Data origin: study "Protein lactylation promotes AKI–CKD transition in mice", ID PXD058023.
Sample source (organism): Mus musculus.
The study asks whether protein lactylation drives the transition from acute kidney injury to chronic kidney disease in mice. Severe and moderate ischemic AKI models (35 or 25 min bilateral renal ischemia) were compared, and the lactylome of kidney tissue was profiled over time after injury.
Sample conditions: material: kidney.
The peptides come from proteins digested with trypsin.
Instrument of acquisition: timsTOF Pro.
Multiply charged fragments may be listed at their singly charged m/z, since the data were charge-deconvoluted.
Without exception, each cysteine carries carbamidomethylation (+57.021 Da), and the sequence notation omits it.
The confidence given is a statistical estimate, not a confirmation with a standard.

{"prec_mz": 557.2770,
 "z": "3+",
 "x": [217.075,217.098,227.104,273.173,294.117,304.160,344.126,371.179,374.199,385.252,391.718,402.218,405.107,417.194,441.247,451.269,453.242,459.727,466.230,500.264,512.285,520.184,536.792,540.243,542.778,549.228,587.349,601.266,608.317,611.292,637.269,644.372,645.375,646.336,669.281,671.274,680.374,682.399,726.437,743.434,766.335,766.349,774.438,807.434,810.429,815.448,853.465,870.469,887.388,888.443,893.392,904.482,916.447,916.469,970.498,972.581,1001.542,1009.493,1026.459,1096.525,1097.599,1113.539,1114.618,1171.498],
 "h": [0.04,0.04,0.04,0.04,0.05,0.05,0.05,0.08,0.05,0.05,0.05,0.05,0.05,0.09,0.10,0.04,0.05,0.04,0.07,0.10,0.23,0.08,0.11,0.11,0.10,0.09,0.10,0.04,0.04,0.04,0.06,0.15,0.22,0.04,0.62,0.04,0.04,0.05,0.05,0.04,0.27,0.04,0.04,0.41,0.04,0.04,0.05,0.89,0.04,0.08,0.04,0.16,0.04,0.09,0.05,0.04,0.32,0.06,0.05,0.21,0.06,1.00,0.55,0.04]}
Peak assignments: 587.349 -> y(5), 644.372 -> y(6) +G, 807.434 -> y(7) +Y, 904.482 -> y(8) +P, 1001.542 -> y(9) +P, 540.243 -> b(4), 669.281 -> b(5) +E, 766.335 -> b(6) +P, 1026.459 -> b(8) +PY, 1113.539 -> y(10)-NH3
Interpretation: DHSK(lac)EPPYGADILR
How sure: 0.40
Runners-up: none